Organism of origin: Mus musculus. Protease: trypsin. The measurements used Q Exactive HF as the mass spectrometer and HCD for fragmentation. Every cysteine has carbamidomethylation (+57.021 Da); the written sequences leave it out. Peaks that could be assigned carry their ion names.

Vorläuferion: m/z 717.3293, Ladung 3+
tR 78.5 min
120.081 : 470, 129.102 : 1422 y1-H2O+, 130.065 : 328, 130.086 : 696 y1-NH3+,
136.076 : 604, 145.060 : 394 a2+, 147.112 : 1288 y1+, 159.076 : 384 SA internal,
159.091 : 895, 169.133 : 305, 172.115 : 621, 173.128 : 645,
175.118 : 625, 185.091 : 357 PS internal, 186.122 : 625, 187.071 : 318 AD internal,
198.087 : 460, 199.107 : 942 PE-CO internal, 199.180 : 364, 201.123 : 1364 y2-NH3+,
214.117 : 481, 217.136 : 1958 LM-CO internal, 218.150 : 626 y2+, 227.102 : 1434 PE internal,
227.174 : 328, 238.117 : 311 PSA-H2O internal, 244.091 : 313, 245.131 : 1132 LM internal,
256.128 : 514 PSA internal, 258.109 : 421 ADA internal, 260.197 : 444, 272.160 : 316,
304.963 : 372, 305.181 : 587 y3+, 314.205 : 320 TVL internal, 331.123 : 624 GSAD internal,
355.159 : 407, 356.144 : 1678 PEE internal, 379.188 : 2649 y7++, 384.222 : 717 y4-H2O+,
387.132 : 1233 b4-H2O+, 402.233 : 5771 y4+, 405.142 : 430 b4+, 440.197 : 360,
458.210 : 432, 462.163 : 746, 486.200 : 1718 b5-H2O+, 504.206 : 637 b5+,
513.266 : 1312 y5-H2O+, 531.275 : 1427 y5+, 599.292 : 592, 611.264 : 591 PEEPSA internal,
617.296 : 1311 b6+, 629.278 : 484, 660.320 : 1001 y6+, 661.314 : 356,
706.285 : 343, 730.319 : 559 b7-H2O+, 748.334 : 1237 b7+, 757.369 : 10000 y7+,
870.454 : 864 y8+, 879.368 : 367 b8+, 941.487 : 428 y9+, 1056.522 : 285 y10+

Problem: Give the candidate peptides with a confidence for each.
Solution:
1. N[Deamidated]GMTVLMMGSADALPEEPSAK, probability 98%

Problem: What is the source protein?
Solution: Ubiquitin carboxyl-terminal hydrolase 14 (Usp14, Q9JMA1), residues 65 to 85.